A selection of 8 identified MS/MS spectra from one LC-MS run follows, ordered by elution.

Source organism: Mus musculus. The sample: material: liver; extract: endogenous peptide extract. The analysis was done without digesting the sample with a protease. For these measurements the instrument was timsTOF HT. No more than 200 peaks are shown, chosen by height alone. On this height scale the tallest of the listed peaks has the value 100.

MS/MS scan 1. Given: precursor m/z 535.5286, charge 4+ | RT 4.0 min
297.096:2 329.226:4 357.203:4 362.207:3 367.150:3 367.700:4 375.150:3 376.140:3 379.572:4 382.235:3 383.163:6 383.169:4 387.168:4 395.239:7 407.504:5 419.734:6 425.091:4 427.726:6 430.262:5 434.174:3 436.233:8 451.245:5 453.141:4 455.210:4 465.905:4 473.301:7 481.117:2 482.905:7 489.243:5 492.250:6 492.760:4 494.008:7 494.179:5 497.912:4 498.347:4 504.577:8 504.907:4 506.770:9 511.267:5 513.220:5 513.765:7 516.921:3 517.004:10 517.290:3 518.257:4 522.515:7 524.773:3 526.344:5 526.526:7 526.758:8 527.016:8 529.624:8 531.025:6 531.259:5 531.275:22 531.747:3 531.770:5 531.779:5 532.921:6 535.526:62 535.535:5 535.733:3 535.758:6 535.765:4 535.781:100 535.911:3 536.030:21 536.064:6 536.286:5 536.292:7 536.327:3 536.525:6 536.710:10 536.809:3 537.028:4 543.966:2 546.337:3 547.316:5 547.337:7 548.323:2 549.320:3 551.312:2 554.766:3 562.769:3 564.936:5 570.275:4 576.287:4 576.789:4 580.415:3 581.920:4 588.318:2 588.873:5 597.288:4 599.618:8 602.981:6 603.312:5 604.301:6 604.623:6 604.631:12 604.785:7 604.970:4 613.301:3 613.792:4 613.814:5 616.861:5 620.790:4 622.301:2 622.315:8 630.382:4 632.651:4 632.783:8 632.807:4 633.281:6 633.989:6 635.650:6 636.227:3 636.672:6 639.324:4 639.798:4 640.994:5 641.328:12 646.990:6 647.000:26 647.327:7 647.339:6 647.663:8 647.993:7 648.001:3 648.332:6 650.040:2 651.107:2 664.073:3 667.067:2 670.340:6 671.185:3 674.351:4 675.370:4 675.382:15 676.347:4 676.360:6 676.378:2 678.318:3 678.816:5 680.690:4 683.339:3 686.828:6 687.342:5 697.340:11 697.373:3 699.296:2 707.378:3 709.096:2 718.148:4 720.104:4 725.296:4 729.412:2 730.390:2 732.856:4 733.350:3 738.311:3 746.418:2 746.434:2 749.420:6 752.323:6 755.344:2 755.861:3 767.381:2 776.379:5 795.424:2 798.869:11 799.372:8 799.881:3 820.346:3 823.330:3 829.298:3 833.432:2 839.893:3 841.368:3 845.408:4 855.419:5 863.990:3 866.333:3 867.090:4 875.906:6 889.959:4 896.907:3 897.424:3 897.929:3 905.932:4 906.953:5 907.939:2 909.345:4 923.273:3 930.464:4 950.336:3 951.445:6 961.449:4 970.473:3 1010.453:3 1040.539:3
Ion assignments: 362.207 y3+, 547.316 y5+, 675.382 y6+, 746.418 y7+, 833.432 y8+, 622.315 y12++, 686.828 y13++, 755.344 y14++, 798.869 y15++, 532.921 y15+++, 855.419 y16++, 905.932 y17++, 604.301 y17+++, 646.990 y18+++, 430.262 b4+, 630.382 b6+, 1040.539 b10+, 697.340 b13++, 732.856 b14++, 570.275 y11-NH3++, 613.301 y12-H2O++, 613.792 y12-NH3++, 678.318 y13-NH3++, 897.424 y17-NH3++, 749.420 b7-H2O+, 576.287 b11-H2O++, 576.789 b11-NH3++, 531.025 parent-H2O++++, 531.275 parent-NH3++++, 535.526 parent++++, 548.323 y5+ 13C, 604.631 y17+++ 13C, 604.970 y17+++ 13C2, 647.327 y18+++ 13C, 647.663 y18+++ 13C2, 647.993 y18+++ 13C3, 648.001 y18+++ 13C3, 799.372 y15++ 13C, 897.929 y17-NH3++ 13C
Top hit: TVKTISHESGEHSAQGKTKN
Probability correct: 0.99
Could also be: none

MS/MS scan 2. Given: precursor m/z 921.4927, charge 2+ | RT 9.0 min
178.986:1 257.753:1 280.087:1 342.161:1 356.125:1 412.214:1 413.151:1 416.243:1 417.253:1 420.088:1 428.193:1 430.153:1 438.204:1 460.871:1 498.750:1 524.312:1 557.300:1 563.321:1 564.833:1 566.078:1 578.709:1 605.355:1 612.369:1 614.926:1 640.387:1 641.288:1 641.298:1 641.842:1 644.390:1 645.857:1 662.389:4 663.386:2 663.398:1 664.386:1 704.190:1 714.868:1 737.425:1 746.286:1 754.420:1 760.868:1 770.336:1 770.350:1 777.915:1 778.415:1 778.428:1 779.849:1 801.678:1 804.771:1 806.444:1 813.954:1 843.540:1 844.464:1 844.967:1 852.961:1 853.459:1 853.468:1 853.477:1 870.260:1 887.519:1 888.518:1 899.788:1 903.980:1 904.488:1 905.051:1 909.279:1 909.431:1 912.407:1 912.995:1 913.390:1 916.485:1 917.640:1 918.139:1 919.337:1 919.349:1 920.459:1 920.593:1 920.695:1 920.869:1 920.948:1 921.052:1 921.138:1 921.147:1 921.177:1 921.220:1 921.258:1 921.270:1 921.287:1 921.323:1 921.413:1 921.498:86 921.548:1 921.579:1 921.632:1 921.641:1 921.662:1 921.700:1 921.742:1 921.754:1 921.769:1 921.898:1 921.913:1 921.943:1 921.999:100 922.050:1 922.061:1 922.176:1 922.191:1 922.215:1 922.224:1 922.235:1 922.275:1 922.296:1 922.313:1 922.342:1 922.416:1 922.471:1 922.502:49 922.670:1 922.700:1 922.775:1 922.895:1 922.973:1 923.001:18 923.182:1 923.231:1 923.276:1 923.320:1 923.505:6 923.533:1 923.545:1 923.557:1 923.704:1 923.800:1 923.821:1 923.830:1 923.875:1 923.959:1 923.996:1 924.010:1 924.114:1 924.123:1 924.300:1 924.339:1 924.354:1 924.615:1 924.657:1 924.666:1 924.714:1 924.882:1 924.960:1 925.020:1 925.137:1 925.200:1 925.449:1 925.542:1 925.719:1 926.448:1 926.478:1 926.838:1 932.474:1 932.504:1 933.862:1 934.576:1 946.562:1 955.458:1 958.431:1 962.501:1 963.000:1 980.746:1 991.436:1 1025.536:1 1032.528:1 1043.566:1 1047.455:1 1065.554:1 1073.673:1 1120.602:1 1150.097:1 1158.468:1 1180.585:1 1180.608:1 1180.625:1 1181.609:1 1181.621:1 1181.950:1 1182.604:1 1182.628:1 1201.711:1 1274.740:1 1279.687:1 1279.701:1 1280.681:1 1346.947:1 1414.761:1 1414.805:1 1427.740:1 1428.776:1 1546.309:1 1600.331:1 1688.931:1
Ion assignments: 428.193 y4+, 641.298 y7+, 770.336 y8+, 955.458 y10+, 1180.608 y12+, 1279.687 y13+, 777.915 y15++, 416.243 b4+, 563.321 b5+, 662.389 b6+, 887.519 b8+, 1201.711 b11+, 1414.805 b14+, 1065.554 y11-H2O+, 806.444 b16-H2O++, 912.995 parent-NH3++, 921.498 parent++, 663.398 b6+ 13C, 778.415 y15++ 13C, 888.518 b8+ 13C, 1181.609 y12+ 13C, 1181.621 y12+ 13C, 1182.604 y12+ 13C2, 1182.628 y12+ 13C2, 1280.681 y13+ 13C
Top hit: SSLKFVPKGKEAAASQGH
Probability correct: 0.90
Could also be: none

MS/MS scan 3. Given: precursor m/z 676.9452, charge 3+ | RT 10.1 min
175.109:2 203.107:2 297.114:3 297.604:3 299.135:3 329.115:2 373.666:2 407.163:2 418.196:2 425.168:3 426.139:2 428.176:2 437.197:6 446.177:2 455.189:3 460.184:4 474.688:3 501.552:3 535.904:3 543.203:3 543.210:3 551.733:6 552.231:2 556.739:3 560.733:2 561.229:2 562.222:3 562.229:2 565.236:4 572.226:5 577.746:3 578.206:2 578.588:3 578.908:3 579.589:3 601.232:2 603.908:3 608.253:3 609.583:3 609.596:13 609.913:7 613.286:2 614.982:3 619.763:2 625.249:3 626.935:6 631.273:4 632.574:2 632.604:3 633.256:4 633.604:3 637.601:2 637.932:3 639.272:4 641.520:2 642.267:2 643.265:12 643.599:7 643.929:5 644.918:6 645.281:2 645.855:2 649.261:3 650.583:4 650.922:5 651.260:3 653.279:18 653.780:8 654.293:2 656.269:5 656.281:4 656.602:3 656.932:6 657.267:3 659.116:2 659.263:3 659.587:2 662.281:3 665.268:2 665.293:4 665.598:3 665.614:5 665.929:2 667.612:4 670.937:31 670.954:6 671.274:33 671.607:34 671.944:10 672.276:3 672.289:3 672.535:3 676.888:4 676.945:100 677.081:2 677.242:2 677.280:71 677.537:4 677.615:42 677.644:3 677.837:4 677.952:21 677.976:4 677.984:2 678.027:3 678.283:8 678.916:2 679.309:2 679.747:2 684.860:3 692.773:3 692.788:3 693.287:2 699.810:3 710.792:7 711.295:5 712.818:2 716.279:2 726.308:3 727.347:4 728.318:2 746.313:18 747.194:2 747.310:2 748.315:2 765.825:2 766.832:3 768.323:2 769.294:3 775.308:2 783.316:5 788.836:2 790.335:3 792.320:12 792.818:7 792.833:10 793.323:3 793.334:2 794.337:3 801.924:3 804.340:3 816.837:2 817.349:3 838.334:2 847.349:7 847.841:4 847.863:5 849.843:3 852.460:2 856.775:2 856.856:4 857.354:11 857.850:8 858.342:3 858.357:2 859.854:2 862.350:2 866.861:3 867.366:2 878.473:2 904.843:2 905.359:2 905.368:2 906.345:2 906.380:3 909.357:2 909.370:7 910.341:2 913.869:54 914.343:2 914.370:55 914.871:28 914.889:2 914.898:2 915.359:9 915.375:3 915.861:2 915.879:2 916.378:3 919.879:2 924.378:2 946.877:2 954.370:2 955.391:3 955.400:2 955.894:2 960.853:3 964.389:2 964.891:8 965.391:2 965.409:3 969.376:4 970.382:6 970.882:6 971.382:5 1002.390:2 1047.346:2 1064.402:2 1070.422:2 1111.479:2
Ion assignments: 297.114 y2+, 425.168 y3+, 562.222 y4+, 649.261 y5+, 746.313 y6+, 373.666 y6++, 909.370 y7+, 455.189 y7++, 1111.479 y9+, 653.279 y11++, 710.792 y12++, 792.320 y13++, 856.856 y14++, 913.869 y15++, 609.583 y15+++, 964.389 y16++, 643.265 y16+++, 203.107 b2+, 560.733 b10++, 642.267 b11++, 866.861 b15++, 407.163 y3-H2O+, 783.316 y13-H2O++, 905.359 y15-NH3++, 955.391 y16-H2O++, 299.135 b3-H2O+, 428.176 b4-H2O+, 1002.390 b9-NH3+, 551.733 b10-H2O++, 633.256 b11-H2O++, 794.337 b14-NH3++, 175.109 a2+, 670.937 parent-H2O+++, 676.945 parent+++, 552.231 b10-H2O++ 13C, 643.599 y16+++ 13C, 643.929 y16+++ 13C2, 653.780 y11++ 13C, 671.274 parent-H2O+++ 13C, 671.607 parent-H2O+++ 13C2, 671.944 parent-H2O+++ 13C3, 677.280 parent+++ 13C, 677.615 parent+++ 13C2, 677.952 parent+++ 13C3, 711.295 y12++ 13C, 747.310 y6+ 13C, 748.315 y6+ 13C2, 792.818 y13++ 13C, 793.323 y13++ 13C2, 867.366 b15++ 13C, 914.370 y15++ 13C, 914.871 y15++ 13C2, 955.894 y16-H2O++ 13C
Top hit: TTNEYDGHTTYPSHQYD
Probability correct: 0.99
Could also be: none

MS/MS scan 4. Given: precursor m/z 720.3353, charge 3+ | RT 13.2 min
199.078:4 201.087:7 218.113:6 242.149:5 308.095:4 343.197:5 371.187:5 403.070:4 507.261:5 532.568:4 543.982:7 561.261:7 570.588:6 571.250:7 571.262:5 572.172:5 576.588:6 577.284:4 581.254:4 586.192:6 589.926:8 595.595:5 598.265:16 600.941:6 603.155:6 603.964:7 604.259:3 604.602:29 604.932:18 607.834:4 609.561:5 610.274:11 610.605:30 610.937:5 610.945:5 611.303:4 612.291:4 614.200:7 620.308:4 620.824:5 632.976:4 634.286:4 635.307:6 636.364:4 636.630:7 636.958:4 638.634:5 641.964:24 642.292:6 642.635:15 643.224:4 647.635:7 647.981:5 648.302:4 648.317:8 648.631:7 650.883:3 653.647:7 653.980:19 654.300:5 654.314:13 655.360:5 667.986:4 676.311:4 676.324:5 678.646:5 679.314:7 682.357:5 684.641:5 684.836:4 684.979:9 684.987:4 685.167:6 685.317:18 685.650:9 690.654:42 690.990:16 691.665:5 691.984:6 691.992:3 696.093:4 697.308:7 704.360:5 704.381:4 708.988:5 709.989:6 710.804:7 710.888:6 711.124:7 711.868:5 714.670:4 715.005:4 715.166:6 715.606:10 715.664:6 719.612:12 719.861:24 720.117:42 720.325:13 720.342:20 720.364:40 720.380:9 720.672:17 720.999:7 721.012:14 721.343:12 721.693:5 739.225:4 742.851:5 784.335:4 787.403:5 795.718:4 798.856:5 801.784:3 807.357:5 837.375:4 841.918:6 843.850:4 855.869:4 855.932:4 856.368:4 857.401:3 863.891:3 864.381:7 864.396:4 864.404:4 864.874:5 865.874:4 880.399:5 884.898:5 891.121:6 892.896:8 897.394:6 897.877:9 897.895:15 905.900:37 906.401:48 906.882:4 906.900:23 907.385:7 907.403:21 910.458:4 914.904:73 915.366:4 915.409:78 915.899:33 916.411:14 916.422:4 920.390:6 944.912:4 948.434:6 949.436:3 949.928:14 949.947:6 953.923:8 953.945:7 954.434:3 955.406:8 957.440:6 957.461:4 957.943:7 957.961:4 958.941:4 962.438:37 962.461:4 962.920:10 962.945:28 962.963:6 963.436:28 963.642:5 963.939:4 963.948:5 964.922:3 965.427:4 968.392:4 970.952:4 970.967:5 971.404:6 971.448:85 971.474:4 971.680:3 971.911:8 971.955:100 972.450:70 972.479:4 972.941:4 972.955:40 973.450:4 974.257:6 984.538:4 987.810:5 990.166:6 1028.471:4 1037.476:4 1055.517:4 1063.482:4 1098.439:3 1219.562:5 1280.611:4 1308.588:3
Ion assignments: 218.113 y2+, 676.324 y6+, 920.390 y8+, 634.286 b6+, 507.261 b10++, 620.308 b12++, 684.836 b13++, 864.381 b16++, 914.904 b17++, 971.448 b18++, 201.087 y2-NH3+, 611.303 b12-H2O++, 855.869 b16-NH3++, 905.900 b17-H2O++, 906.401 b17-NH3++, 962.438 b18-H2O++, 962.920 b18-NH3++, 714.670 parent-NH3+++, 343.197 TIQ internal, 715.005 parent-NH3+++ 13C, 856.368 b16-NH3++ 13C, 906.900 b17-NH3++ 13C, 907.403 b17-NH3++ 13C2, 915.409 b17++ 13C, 962.945 b18-H2O++ 13C
Top hit: QSPPHSPPKGPEEDDETIQA
Probability correct: 0.90
Could also be: none

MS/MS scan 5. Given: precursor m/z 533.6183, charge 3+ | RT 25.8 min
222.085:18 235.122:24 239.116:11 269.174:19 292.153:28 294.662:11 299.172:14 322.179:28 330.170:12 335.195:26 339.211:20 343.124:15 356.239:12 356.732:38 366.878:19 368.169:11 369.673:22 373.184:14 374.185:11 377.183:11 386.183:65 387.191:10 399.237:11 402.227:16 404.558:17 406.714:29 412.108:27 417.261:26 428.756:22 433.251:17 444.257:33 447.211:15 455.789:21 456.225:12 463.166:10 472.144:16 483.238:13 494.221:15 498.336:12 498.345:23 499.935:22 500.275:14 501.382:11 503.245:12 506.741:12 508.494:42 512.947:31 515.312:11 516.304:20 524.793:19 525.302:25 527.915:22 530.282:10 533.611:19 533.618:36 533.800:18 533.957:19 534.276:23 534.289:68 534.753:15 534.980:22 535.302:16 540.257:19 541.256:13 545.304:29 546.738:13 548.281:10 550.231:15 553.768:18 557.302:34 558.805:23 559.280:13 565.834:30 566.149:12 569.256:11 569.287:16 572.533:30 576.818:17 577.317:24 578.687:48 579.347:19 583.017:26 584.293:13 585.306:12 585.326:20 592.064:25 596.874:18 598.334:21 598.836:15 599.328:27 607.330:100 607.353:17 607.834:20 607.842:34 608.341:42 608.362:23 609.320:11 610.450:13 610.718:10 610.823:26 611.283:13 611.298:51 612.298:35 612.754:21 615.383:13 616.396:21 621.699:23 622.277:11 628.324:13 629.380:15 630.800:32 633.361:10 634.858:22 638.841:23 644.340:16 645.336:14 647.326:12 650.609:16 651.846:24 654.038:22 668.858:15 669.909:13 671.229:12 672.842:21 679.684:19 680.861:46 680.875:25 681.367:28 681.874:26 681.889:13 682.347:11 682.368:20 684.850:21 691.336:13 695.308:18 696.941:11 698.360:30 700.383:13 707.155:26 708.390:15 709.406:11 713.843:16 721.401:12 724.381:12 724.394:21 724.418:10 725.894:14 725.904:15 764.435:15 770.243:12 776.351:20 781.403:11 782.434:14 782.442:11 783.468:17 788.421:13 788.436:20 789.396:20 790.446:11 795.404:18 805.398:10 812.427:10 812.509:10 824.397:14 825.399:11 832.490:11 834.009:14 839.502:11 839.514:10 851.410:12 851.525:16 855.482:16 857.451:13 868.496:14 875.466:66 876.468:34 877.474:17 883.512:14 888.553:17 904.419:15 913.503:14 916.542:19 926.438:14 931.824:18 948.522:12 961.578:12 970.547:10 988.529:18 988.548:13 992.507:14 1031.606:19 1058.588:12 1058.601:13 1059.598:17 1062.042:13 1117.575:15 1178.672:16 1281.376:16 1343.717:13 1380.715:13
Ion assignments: 545.304 y4+, 788.436 y6+, 875.466 y7+, 988.529 y8+, 1059.598 y9+, 558.805 y10++, 607.330 y11++, 680.861 y12++, 499.935 y13+++, 239.116 b2+, 386.183 b3+, 483.238 b4+, 540.257 b5+, 611.298 b6+, 724.381 b7+, 926.438 b9+, 857.451 y7-H2O+, 970.547 y8-H2O+, 598.334 y11-H2O++, 1343.717 y12-NH3+, 368.169 b3-H2O+, 533.618 parent+++, 533.957 parent+++ 13C, 541.256 b5+ 13C, 598.836 y11-H2O++ 13C, 607.834 y11++ 13C, 612.298 b6+ 13C, 681.367 y12++ 13C, 681.874 y12++ 13C2, 876.468 y7+ 13C, 877.474 y7+ 13C2
Top hit: THFPGAISDKIYIH
Probability correct: 0.99
Could also be: none

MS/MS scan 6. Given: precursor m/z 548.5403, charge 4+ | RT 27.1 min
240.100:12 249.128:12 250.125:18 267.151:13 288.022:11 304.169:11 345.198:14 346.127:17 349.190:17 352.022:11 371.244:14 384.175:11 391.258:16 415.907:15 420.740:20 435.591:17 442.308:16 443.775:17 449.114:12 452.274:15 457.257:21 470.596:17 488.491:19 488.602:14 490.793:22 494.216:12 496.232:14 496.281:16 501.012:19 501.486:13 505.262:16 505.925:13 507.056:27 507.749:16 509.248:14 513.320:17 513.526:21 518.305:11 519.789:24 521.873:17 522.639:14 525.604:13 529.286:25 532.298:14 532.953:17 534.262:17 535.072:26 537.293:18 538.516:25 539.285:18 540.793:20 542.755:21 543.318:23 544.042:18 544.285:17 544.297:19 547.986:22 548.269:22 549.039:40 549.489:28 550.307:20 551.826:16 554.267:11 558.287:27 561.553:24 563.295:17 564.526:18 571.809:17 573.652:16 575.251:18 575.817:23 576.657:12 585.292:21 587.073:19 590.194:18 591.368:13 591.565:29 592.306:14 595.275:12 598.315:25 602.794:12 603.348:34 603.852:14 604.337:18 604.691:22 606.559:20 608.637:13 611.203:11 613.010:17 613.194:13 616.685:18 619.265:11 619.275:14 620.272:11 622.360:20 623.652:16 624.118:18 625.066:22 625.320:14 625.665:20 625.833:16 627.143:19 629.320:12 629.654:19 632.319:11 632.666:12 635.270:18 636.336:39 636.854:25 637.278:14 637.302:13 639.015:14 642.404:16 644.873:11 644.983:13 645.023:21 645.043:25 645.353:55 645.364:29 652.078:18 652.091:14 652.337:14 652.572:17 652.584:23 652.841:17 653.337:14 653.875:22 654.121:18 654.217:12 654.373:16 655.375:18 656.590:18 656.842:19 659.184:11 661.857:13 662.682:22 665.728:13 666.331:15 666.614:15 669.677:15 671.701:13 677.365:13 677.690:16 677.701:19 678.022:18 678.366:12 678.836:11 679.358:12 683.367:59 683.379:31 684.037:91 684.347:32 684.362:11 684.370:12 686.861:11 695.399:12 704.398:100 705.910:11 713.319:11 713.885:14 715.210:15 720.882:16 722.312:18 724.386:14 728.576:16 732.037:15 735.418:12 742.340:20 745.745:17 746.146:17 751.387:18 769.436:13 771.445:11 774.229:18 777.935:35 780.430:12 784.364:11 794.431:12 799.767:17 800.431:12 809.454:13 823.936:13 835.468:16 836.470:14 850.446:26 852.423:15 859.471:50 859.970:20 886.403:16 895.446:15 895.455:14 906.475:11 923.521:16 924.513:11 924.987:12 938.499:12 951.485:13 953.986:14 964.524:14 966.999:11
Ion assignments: 835.468 y7+, 603.348 y10++, 653.875 y11++, 704.398 y12++, 777.935 y13++, 859.471 y14++, 923.521 y15++, 645.023 y16+++, 683.367 y17+++, 346.127 b3+, 637.278 b5+, 784.364 b6+, 678.836 b11++, 518.305 y4-H2O+, 644.873 y11-H2O++, 645.364 y11-NH3++, 695.399 y12-H2O++, 619.275 b5-H2O+, 384.175 b6-NH3++, 544.042 parent-H2O++++, 544.285 parent-NH3++++, 544.297 parent-H2O++++ 13C, 603.852 y10++ 13C, 654.373 y11++ 13C, 836.470 y7+ 13C, 859.970 y14++ 13C
Top hit: [Acetyl]-TDSKYFTTNKKGEIFELK
Probability correct: 0.90
Could also be: none

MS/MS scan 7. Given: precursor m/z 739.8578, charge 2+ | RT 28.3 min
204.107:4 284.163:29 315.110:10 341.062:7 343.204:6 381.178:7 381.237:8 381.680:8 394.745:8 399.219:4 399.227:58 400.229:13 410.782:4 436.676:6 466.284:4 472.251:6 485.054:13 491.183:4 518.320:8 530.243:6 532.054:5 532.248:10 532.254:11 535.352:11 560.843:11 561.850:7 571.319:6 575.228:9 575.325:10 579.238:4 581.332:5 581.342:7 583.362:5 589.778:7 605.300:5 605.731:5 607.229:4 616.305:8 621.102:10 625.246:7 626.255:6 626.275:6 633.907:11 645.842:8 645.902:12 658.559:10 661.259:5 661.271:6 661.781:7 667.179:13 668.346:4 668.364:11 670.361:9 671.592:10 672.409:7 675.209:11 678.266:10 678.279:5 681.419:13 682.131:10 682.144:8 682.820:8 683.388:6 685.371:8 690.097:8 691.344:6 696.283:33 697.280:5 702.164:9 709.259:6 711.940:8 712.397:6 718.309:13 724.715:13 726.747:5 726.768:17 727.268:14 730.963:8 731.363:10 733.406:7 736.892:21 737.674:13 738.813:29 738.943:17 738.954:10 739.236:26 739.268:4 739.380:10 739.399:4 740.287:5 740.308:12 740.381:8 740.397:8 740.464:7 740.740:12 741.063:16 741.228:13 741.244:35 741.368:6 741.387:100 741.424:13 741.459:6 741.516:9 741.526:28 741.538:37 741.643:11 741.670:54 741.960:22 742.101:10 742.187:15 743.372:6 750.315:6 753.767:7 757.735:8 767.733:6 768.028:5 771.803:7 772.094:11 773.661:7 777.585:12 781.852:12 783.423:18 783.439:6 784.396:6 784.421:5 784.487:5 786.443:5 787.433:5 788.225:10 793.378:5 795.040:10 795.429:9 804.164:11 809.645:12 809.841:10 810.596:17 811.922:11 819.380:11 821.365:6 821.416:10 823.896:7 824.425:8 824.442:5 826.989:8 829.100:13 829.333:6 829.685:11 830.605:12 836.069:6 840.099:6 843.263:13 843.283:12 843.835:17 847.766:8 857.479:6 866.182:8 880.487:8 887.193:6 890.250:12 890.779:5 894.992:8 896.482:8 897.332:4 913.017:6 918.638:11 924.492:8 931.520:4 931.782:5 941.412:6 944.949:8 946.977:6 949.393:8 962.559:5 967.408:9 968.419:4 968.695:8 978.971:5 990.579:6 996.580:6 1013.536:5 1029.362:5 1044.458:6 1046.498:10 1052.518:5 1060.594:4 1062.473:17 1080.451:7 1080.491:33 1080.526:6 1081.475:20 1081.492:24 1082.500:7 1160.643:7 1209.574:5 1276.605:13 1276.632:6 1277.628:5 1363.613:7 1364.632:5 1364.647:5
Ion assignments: 399.227 y4+, 783.423 y8+, 381.178 b4+, 625.246 b6+, 696.283 b7+, 967.408 b10+, 1080.491 b11+, 1276.605 b13+, 1363.613 b14+, 284.163 y3-H2O+, 581.332 y6-H2O+, 668.364 y7-H2O+, 1080.526 y11-H2O+, 1209.574 y12-H2O+, 607.229 b6-H2O+, 678.266 b7-H2O+, 949.393 b10-H2O+, 1062.473 b11-H2O+, 400.229 y4+ 13C, 784.421 y8+ 13C, 968.419 b10+ 13C, 1081.492 b11+ 13C, 1082.500 b11+ 13C2
Top hit: GPPEEDAPSSLPVSP
Probability correct: 0.90
Could also be: none

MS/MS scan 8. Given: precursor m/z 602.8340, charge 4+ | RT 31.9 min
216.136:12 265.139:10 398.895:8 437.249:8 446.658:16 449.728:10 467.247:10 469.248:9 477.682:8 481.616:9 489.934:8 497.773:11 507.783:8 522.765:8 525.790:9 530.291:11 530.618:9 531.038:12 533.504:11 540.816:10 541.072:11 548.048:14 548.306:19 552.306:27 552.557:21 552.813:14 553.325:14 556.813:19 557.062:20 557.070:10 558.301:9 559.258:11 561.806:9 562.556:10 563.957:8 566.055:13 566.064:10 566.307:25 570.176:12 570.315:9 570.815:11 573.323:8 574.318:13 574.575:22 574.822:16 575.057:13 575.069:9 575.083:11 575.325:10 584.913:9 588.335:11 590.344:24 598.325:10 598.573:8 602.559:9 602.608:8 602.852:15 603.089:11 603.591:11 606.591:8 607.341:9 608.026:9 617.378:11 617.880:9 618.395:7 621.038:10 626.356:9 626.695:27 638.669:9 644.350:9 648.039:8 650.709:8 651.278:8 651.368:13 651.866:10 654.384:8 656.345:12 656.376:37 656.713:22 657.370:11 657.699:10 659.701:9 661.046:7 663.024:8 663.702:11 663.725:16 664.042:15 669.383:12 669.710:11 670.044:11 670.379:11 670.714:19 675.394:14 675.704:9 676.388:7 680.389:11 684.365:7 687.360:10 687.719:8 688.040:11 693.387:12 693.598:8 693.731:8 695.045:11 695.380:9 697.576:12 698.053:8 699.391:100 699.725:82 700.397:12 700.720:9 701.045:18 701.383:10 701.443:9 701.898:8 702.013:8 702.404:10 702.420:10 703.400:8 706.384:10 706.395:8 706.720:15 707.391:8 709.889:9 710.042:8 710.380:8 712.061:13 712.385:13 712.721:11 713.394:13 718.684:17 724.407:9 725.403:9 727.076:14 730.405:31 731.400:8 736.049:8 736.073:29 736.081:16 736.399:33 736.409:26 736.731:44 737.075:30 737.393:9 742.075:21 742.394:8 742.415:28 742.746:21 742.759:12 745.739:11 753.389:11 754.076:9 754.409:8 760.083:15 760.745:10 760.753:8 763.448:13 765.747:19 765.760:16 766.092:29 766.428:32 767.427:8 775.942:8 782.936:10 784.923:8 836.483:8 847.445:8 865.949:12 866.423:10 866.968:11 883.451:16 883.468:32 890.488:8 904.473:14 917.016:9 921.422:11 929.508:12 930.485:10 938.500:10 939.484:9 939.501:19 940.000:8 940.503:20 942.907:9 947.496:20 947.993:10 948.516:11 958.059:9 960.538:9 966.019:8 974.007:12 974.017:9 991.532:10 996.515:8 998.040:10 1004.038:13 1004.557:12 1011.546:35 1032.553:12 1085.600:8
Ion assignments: 730.405 y7+, 570.815 y11++, 699.391 y13++, 656.345 b6+, 449.728 b8++, 1011.546 b9+, 570.315 b10++, 883.468 b16++, 947.496 b17++, 688.040 b19+++, 626.356 y6-NH3+, 712.385 y7-H2O+, 713.394 y7-NH3+, 561.806 b10-NH3++, 938.500 b17-H2O++, 598.325 parent-H2O++++, 598.573 parent-NH3++++, 947.993 b17++ 13C
Top hit: RMSLPANQIKEPGKQSQPAKSL
Probability correct: 0.90
Could also be: none